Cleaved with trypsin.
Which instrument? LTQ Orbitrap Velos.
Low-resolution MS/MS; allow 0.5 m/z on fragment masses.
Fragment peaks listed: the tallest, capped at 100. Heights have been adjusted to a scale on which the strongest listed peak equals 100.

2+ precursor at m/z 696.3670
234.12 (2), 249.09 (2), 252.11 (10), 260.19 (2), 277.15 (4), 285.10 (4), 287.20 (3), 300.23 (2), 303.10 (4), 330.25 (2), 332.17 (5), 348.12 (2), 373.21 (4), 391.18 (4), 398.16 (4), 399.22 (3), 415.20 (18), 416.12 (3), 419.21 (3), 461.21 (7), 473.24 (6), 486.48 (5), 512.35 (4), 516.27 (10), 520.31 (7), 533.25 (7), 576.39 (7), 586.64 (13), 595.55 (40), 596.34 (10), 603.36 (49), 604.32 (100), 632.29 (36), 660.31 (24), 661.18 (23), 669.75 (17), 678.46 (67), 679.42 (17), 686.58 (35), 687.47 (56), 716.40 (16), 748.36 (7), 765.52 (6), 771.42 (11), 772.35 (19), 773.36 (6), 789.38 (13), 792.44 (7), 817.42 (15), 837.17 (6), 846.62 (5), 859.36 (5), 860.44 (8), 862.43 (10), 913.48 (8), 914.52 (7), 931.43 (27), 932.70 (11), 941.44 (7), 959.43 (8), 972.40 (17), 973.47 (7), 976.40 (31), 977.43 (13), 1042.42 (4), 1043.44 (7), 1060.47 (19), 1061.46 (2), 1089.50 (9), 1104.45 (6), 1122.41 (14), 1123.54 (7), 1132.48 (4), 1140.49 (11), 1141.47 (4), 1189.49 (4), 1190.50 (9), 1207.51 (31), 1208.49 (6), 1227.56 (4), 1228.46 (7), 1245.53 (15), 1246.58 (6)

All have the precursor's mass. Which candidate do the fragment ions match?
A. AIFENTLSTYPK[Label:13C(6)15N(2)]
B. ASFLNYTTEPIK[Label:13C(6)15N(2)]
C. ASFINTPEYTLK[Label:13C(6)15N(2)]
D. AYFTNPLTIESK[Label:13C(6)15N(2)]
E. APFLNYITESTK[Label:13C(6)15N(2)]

A fits best. b and y ions with a match: 16 for A, 6 for B, 6 for C, 2 for D and 2 for E.

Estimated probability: 99%
Fragment annotation: y2 252.11, y3 415.20, y4 516.27, y5 603.36, y6 716.40, y7 817.42, y8 931.43, y9 1060.47, y10 1207.51, y10++ 604.32, b3 332.17, b4 461.21, b7 789.38, b10 1140.49, y2-H2O 234.12, y3-NH3 398.16, y8-H2O 913.48, y9-H2O 1042.42, y9-NH3 1043.44, y10-H2O 1189.49, y10-NH3 1190.50, b7-H2O 771.42, b7-NH3 772.35, b8-NH3 859.36, b9-H2O 959.43, b10-H2O 1122.41, precursor-H2O++ 687.47, y3 isotope 416.12, b7-NH3 isotope 773.36, y9 isotope 1061.46, b10 isotope 1141.47, y10 isotope 1208.49